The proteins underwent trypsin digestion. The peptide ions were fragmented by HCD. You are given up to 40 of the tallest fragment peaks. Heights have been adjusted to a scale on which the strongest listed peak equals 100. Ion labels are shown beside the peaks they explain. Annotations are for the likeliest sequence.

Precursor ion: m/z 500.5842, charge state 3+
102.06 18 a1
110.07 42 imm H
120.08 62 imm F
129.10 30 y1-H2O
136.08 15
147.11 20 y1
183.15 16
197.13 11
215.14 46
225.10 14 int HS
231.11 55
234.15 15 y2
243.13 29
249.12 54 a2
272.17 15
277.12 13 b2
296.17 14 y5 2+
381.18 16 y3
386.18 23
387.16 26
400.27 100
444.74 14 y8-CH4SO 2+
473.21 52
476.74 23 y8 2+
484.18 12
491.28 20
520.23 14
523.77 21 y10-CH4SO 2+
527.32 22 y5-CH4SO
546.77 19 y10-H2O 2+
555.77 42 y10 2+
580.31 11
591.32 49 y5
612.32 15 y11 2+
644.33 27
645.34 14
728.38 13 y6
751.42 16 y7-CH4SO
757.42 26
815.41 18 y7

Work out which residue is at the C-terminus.
The residue is lysine (K).

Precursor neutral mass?
1498.731 Da, calculated as (m/z − 1.00728) × 3.

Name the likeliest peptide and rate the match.
EFLGTHSHPLM[+15.9949]SK (prob. 99%)